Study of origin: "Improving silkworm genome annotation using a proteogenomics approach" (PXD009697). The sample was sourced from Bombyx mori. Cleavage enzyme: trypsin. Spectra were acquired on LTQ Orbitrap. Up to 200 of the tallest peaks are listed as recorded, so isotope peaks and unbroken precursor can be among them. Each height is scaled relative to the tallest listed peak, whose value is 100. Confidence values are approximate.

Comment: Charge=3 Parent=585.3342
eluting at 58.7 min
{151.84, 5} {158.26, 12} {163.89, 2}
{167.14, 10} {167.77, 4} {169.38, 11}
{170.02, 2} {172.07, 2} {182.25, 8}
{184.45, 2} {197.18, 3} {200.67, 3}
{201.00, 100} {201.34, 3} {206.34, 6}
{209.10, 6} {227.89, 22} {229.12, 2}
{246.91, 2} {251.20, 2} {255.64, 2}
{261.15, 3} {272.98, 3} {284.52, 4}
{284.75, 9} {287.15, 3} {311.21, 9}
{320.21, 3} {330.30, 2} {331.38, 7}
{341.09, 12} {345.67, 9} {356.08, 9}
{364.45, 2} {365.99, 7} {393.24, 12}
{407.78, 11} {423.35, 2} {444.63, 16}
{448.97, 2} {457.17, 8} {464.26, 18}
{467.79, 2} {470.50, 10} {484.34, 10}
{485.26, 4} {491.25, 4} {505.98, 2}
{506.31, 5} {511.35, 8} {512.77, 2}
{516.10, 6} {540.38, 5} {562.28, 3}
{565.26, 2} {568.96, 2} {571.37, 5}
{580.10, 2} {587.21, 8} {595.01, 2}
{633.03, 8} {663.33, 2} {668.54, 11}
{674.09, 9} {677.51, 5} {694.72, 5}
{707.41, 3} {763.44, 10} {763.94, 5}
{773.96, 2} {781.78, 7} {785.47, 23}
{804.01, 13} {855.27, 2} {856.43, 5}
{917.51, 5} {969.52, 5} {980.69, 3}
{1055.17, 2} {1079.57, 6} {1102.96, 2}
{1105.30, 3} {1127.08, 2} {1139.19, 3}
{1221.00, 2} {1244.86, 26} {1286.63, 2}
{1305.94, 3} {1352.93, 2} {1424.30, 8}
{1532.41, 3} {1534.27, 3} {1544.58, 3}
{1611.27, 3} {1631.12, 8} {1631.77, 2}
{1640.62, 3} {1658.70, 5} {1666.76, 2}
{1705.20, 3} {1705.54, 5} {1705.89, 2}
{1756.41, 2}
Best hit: no confident match
Observed mass: 1752.981 Da